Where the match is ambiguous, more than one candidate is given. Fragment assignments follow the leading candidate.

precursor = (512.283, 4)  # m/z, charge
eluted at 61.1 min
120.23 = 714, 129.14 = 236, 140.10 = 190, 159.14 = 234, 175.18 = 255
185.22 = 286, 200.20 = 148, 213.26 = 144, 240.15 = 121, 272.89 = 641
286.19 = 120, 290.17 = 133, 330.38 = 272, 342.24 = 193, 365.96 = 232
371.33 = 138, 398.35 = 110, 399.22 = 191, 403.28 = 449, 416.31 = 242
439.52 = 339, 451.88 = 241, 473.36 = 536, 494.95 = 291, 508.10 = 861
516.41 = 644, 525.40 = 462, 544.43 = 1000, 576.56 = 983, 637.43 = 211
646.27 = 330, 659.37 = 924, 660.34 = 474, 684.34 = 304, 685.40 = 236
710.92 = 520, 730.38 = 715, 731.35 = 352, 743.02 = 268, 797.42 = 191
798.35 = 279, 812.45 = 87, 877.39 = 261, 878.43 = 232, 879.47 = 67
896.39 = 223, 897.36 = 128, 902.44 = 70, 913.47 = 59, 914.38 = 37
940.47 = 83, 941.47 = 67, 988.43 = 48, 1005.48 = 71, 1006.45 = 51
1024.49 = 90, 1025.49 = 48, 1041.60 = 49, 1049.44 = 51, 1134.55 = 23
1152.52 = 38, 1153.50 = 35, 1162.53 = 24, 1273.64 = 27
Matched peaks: 544.43 -> y5, 576.56 -> b10-H2O++, 659.37 -> y6, 508.10 -> p-H2O++++, 730.38 -> y7, 120.23 -> Imm-F, 272.89 -> y5++, 473.36 -> y4, 660.34 -> y6 13C, 731.35 -> y7 13C, 439.52 -> y8++, 684.34 -> b6-NH3, 877.39 -> y8, 416.31 -> y3 or b4, 129.14 -> y1-H2O, 159.14 -> b3++, 365.96 -> y7++, 896.39 -> b8-NH3, 399.22 -> b4-NH3 or y3-NH3, 797.42 -> b7-NH3, 897.36 -> b8-NH3 13C, 286.19 -> y2-NH3, 398.35 -> y3-H2O or b4-H2O, 1005.48 -> y9, 913.47 -> b8, 1006.45 -> y9 13C, 1041.60 -> b9, 1152.52 -> b10-NH3, 914.38 -> b8 13C, 1153.50 -> b10-NH3 13C
Proposed peptides:
#1 QTSVERLVQQFADAGIRK: fairly high, 90%
Mods: none
Matched intensity: 61%
Cleavages seen: 8 of 17
Neutral mass: 2045.103 Da
Stretches of unproven order: Q1-S3, V4-V8, G15-K18

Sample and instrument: Digestion was done with trypsin. Acquisition details: instrument Orbitrap Fusion, fragmentation HCD. Fragments were measured at unit resolution, so match them within 0.5 m/z.